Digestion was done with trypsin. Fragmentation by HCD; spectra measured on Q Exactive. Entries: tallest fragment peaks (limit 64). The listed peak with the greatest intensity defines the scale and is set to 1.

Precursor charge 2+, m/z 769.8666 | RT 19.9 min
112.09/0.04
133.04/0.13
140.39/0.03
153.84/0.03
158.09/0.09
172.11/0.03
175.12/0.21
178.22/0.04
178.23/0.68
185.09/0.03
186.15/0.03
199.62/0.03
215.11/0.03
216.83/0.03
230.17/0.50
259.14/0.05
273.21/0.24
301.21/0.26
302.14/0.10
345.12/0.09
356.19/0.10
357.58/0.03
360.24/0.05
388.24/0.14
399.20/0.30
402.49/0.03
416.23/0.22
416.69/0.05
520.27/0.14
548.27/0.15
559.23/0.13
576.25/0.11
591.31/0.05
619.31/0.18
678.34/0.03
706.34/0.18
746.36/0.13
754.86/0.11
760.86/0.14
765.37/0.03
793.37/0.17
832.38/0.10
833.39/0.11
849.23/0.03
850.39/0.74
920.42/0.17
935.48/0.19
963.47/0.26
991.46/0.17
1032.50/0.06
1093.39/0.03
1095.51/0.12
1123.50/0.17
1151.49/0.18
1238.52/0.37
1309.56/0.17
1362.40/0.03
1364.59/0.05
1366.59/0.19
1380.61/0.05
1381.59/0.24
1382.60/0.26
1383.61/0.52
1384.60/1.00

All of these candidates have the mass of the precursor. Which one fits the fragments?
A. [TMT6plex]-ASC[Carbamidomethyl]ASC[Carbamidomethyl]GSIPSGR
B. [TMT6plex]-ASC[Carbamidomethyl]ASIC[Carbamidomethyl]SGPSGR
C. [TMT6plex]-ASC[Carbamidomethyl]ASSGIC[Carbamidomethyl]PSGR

C, i.e. [TMT6plex]-ASC[Carbamidomethyl]ASSGIC[Carbamidomethyl]PSGR. Matched ions (b and y): 15 for A, 15 for B and 18 for C.

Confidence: very strong, 99%
Peak identities: imm R-NH3 112.09, imm C(cam) 133.04, y1-NH3 158.09, y1 175.12, internal PS 185.09, y2-NH3 215.11, tag ion 230.17, a1 273.21, b1 301.21, y3-NH3 302.14, internal C[Carbamidomethyl]PS 345.12, a2 360.24, b2 388.24, y4-NH3 399.20, y4 416.23, a3 520.27, b3 548.27, y5-NH3 559.23, y5 576.25, a4 591.31, b4 619.31, a5 678.34, b5 706.34, y7 746.36, precursor-H2O^2 760.86, a6 765.37, b6 793.37, b7-H2O 832.38, y8 833.39, b7 850.39, y9 920.42, a8 935.48, b8 963.47, y10 991.46, a9 1095.51, b9 1123.50, y11 1151.49, y12 1238.52